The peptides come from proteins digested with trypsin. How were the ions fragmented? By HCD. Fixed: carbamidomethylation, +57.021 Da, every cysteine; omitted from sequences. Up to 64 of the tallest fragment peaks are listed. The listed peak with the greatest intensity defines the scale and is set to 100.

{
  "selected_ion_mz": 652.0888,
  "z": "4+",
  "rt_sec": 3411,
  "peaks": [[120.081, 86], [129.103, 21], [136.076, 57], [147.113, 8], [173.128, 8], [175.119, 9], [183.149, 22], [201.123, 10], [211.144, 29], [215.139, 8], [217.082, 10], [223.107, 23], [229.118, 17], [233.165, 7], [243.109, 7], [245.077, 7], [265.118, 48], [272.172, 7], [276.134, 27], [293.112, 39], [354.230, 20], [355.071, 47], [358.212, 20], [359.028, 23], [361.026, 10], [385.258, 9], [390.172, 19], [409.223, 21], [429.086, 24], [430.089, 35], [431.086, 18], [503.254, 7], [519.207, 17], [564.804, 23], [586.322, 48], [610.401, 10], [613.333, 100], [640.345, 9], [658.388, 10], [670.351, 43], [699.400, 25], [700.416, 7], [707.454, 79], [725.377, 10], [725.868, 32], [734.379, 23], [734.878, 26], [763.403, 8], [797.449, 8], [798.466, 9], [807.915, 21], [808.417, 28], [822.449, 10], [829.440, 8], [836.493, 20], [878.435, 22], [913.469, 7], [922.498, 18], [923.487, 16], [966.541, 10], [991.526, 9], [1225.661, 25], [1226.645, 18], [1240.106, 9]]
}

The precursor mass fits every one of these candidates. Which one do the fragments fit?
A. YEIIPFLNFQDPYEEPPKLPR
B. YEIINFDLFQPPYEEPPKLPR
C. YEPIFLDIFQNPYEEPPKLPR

C; YEPIFLDIFQNPYEEPPKLPR.

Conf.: very high
Labelled peaks:
120.081	Imm-F
136.076	Imm-Y
175.119	y1
183.149	PI-CO internal
201.123	LD-CO internal
211.144	PI internal
229.118	LD internal
243.109	QN internal
265.118	a2
272.172	y2
276.134	FQ internal
293.112	b2
354.230	y6²⁺
358.212	PIF internal
385.258	y3
390.172	b3
409.223	y10³⁺
503.254	b4
519.207	PYEE internal
564.804	y9²⁺
586.322	PIFLD internal
610.401	y5
613.333	y10²⁺
670.351	y11²⁺
707.454	y6
725.377	y12-H2O²⁺
725.868	y12-NH3²⁺
734.379	y12²⁺
734.878	y12²⁺ 13C
763.403	b6
807.915	y13²⁺
808.417	y13²⁺ 13C
836.493	y7
878.435	b7
913.469	y15-NH3²⁺
991.526	b8
1225.661	y10